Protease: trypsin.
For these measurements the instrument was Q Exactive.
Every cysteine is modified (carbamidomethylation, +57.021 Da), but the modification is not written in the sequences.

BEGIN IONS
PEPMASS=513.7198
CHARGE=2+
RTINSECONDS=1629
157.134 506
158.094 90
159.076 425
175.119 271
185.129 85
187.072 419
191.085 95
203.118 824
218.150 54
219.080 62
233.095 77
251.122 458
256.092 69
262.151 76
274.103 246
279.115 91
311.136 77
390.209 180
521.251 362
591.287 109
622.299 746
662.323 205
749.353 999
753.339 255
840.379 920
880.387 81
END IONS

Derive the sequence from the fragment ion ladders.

Given a precursor m/z of 513.7198 and a charge of 2+, the neutral mass equals 1025.425 Da.

From a start of water plus a proton (19.018), the y ions read from the C-terminal end:
y1 175.119: +156.101 = R
y2 262.151: +87.032 = S
y3 390.209: +128.058 = Q
y4 521.251: +131.042 = M
y5 622.299: +101.048 = T
y6 753.339: +131.040 = M
y7 840.379: +87.040 = S
What is left from the last y ion to MH+: 186.05 = a gap that fits A + D, or E + G (order open)

The b ladder begins at 1.007 (a proton) and is read from the N-terminus:
b? 187.072: +186.065 = a gap that fits W, or A + D, or E + G (order open)
b? 274.103: +87.031 = S

Together the steps give <gap 186.065>SMTMQSR, with each open stretch written as its mass.

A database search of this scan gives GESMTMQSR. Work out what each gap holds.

GE weighs 186.064, for the gap of 186.065.
Calculated mass 1025.427 Da; observed 1025.425 Da.

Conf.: 99%
Fragment ions:
840.379 y7
622.299 y5
159.076 a2
187.072 b2
521.251 y4
175.119 y1
753.339 y6
274.103 b3
390.209 y3
191.085 internal-SM-CO
158.094 y1-NH3
233.095 internal-MT
262.151 y2
256.092 b3-H2O
219.080 internal-SM